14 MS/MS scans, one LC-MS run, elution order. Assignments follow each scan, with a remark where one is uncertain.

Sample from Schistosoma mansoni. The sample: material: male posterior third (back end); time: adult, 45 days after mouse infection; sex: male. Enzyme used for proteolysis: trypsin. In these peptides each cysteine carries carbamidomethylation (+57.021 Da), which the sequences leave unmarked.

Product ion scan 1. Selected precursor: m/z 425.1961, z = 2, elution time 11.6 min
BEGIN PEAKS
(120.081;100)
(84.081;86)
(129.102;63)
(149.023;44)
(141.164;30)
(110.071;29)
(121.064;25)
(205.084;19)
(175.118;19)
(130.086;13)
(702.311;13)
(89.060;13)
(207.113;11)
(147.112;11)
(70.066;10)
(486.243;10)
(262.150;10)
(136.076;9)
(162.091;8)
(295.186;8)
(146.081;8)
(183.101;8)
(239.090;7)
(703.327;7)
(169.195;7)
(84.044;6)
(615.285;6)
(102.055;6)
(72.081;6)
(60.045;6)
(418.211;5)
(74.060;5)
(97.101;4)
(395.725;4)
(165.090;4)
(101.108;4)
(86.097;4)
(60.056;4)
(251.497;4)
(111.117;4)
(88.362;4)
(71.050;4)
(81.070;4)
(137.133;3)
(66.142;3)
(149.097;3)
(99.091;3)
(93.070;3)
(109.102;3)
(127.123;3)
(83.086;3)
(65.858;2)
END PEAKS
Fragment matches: 175.12 y1 +R, 262.15 y2 +S, 486.24 y4 +SH, 615.29 y5 +E, 702.31 y6 +S, 207.11 a2, 60.05 S immonium, 84.04 E-H2O immonium, 102.06 E immonium, 110.07 H immonium, 120.08 F immonium
Candidate: FSESHSR - moderate, 80%

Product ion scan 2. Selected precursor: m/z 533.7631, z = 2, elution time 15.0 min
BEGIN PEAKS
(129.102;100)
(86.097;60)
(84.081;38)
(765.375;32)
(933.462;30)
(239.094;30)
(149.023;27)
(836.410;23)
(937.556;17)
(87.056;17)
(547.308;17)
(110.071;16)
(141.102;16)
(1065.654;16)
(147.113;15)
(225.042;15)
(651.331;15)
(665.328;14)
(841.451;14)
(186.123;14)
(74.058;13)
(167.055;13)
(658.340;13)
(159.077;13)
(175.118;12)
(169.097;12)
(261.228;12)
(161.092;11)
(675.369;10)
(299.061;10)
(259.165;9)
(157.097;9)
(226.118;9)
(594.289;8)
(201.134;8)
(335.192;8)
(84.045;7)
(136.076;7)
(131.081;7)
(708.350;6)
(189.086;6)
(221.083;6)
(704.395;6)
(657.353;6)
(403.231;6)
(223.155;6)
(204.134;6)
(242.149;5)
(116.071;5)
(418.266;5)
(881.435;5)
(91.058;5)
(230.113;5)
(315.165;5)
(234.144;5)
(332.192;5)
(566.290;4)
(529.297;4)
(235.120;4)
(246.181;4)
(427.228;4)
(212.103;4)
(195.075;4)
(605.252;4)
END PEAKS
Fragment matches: 147.11 y1 +K, 234.14 y2 +S, 129.10 y1-H2O, 605.25 y5-NH3, 427.23 b4-H2O, 84.05 Q-NH3 immonium, 84.08 K-NH3 immonium, 86.10 L/I immonium
Candidate: KQTSCDLSK - very low, 30%

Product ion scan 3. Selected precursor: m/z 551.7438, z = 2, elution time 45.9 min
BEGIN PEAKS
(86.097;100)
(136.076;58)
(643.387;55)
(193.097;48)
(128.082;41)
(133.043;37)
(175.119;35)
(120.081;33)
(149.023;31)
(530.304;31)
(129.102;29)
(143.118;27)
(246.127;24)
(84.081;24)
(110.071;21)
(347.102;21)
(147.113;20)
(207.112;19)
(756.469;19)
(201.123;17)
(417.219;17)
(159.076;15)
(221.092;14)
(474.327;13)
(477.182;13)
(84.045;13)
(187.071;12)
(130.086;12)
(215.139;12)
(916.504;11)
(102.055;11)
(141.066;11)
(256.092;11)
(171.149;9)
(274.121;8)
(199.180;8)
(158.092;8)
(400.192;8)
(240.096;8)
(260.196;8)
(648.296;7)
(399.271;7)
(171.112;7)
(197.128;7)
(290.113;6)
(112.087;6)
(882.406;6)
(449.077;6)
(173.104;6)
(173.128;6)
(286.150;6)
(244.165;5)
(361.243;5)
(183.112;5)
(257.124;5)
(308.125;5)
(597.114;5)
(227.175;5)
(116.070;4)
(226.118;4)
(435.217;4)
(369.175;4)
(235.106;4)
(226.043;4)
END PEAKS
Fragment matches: no assignments
Candidate: unidentified
Part of the spectrum fits: GECILINQR (2+), giving 175.12 y1, 187.07 b2, 347.10 b3, 417.22 y3, 530.30 y4, 643.39 y5, 756.47 y6, 916.50 y7

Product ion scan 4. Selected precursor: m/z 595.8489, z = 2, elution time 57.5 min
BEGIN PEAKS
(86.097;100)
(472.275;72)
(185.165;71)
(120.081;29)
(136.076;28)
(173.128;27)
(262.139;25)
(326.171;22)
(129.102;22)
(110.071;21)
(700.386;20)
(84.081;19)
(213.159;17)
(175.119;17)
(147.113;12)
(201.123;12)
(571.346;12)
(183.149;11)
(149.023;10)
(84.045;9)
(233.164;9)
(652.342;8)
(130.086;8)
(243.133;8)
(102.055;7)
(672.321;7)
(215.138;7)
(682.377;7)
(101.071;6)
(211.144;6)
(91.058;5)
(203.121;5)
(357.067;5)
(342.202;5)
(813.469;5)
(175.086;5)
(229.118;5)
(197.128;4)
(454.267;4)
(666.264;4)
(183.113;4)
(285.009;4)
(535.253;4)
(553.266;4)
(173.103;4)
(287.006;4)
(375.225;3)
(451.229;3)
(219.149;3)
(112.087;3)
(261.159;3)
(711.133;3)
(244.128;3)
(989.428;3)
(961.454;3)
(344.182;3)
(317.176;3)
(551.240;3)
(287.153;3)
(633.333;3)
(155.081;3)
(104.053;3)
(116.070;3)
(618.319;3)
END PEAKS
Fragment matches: no assignments
Candidate: not identified

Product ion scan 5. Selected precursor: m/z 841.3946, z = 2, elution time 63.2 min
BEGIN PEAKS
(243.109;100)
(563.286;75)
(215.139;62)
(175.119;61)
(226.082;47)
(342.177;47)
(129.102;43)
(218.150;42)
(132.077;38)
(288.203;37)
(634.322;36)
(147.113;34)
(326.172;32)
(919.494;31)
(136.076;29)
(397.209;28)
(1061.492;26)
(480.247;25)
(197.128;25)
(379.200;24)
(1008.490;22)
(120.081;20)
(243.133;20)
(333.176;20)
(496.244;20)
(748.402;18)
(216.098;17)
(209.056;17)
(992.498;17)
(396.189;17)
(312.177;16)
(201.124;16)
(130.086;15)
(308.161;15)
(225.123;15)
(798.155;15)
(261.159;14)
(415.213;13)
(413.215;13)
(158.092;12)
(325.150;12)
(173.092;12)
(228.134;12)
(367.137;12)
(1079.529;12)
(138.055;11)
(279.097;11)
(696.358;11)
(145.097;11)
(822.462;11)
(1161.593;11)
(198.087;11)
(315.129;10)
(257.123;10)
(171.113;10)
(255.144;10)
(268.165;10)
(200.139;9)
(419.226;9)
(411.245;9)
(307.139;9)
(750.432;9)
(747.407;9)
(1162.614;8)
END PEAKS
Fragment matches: no assignments
Candidate: unassigned

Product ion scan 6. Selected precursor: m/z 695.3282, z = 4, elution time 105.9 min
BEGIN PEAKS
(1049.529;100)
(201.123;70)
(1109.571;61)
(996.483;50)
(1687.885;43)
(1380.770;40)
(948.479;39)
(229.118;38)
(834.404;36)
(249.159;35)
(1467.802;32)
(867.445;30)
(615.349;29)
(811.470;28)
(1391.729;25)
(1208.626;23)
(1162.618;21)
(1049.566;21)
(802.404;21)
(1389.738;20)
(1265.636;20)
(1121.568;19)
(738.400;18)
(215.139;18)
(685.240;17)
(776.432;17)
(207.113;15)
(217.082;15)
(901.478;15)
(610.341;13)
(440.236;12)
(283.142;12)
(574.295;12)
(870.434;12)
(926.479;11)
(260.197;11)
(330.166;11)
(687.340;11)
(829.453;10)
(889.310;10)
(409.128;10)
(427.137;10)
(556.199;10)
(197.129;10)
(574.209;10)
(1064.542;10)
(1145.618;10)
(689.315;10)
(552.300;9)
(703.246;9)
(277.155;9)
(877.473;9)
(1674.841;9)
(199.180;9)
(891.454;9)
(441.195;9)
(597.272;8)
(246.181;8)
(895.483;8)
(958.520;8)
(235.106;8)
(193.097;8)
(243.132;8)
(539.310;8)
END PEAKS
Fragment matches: 260.20 y2 +IK, 552.30 y4 +EY, 877.47 y7 +PLD, 1380.77 y11, 1467.80 y12 +S, 1687.89 y14 +GY, 427.14 b3 +ECH, 574.21 b4 +F, 703.25 b5 +E, 889.31 b7 +AD, 409.13 b3-H2O, 556.20 b4-H2O, 685.24 b5-H2O
Candidate: ECHFEADTTGYSPLHRPLDEYIK - high, 90%

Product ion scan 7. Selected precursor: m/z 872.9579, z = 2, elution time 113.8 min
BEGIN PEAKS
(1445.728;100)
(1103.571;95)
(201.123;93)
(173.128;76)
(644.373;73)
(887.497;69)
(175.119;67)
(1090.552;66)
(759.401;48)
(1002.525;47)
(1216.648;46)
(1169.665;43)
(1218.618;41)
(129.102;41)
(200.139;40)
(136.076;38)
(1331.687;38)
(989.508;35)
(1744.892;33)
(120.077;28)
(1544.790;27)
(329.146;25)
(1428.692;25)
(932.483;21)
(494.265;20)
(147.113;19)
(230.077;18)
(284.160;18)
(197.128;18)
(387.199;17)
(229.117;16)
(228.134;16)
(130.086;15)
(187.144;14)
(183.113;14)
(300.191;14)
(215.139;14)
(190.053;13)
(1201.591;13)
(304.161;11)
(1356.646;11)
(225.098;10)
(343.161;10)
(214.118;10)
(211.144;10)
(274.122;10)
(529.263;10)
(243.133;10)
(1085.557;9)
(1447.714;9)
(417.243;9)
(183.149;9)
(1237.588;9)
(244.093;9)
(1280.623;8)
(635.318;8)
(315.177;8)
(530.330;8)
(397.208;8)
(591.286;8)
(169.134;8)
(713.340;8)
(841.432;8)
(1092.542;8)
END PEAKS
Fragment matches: no assignments
Candidate: no reliable match

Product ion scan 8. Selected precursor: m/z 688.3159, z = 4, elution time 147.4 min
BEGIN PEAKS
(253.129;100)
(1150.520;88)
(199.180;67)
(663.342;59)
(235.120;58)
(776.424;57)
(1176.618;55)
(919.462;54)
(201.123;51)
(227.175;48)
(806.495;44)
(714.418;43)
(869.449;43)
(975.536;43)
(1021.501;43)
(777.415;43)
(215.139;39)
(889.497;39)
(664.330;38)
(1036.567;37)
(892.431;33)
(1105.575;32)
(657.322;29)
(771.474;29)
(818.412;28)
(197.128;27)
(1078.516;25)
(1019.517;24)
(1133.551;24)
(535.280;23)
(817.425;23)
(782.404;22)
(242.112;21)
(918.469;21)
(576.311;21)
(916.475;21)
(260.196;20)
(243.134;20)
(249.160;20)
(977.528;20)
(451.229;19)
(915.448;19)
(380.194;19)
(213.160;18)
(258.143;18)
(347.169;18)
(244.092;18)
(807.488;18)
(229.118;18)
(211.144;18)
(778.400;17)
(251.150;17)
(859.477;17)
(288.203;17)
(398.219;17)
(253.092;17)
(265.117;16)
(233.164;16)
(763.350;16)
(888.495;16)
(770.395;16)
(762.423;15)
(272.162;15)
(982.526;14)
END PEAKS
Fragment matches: no assignments
Candidate: none found

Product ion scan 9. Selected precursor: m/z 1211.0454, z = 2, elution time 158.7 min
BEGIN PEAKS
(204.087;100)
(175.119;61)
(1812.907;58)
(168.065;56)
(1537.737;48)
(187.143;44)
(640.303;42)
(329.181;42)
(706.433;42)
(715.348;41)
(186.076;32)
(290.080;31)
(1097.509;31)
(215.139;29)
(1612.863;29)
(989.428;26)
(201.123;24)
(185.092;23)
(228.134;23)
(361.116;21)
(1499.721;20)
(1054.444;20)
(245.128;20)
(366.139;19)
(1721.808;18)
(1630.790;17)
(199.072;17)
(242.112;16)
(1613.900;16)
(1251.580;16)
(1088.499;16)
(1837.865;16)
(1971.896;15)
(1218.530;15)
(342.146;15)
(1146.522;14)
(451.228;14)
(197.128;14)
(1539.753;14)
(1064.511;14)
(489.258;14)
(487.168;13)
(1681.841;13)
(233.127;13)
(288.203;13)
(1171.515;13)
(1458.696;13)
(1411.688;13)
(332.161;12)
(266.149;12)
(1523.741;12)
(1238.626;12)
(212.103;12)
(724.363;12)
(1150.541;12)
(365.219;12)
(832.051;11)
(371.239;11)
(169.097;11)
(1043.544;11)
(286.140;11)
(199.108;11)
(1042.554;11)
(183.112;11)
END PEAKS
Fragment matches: no assignments
Candidate: unknown

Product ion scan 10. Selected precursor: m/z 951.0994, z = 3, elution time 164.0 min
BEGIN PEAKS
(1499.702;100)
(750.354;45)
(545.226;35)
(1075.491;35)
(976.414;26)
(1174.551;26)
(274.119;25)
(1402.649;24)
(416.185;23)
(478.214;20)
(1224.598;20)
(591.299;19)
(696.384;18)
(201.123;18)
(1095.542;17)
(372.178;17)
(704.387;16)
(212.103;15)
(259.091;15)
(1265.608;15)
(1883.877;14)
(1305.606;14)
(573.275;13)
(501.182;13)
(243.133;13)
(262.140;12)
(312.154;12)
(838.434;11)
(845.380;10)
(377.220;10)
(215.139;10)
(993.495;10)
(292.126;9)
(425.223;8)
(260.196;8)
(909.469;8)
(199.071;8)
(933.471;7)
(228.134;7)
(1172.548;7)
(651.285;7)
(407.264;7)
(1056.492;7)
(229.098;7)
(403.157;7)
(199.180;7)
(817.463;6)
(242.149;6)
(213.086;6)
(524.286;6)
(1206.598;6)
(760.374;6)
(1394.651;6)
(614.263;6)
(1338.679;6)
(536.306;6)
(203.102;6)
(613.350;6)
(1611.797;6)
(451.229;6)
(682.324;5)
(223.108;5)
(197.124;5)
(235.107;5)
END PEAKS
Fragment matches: no assignments
Candidate: no peptide assigned

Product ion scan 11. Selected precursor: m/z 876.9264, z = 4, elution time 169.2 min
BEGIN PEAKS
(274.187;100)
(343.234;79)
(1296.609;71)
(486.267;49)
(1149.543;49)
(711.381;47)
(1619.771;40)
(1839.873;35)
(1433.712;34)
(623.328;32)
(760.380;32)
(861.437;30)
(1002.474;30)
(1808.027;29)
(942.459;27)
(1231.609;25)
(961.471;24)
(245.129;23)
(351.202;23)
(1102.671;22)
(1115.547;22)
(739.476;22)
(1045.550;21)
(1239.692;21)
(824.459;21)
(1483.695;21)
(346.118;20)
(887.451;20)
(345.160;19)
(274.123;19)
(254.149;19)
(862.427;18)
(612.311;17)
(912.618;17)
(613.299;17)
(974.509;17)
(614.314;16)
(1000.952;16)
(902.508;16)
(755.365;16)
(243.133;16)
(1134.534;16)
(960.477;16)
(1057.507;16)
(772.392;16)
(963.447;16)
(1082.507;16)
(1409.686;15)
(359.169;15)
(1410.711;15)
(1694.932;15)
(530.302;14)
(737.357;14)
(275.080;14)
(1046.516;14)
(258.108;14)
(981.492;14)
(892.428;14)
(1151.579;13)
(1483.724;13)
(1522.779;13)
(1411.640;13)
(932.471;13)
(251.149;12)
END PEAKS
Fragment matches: no assignments
Candidate: not identified

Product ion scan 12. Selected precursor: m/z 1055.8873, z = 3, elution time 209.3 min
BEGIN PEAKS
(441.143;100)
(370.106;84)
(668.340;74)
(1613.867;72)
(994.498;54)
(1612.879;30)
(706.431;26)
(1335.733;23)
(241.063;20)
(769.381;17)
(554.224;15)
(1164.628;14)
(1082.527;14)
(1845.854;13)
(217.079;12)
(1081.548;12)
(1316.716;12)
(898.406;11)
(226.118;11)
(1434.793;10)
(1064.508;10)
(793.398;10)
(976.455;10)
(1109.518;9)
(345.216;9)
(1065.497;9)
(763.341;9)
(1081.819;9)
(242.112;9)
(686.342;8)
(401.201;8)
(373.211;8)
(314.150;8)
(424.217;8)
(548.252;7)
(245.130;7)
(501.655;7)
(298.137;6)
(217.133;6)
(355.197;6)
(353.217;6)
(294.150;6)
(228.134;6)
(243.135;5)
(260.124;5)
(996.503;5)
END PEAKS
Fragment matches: no assignments
Candidate: unassigned

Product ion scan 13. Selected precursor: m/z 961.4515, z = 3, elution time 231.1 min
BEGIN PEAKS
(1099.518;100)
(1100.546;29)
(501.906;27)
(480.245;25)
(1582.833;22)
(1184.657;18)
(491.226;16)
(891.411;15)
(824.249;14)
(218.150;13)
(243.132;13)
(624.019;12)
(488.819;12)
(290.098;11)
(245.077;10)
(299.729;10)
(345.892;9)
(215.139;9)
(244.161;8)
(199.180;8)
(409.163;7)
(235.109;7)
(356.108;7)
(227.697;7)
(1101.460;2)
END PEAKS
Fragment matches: no assignments
Candidate: unassigned

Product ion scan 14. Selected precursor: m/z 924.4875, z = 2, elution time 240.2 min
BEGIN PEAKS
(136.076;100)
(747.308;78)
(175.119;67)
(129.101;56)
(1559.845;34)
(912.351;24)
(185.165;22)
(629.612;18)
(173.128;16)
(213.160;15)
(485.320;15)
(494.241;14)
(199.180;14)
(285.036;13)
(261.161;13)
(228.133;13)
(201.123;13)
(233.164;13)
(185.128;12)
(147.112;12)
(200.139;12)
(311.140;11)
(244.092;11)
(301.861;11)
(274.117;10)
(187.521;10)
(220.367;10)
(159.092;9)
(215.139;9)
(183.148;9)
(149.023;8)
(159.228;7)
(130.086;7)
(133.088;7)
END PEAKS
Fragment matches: no assignments
Candidate: no peptide assigned